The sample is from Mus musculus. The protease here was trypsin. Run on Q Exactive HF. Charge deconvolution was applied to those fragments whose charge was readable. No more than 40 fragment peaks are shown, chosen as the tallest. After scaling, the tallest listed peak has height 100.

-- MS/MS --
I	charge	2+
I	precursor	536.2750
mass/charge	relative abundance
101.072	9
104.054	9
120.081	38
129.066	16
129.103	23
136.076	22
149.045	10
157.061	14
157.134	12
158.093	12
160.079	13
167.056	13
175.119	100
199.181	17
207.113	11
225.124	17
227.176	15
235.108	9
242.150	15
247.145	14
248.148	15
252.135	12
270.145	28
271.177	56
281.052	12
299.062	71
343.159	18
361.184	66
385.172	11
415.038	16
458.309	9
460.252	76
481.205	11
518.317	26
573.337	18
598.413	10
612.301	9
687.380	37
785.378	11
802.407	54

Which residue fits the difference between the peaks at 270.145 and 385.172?
Here the gap is 115.027, a match for aspartate (D) with its residue mass of 115.027.

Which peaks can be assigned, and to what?
mz,ion
175.119,y1
361.184,y3
460.252,y4
573.337,y5
687.380,y6
802.407,y7
157.061,b1
270.145,b2
385.172,b3
612.301,b5
158.093,y1-NH3
785.378,y7-NH3
252.135,b2-H2O
481.205,b4-H2O
129.066,a1
242.150,a2
343.159,int. LDN
101.072,Imm-Q

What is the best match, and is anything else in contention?
[+27.9949]-QLDNIVGER (highly likely, 85%)

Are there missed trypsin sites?
No missed sites.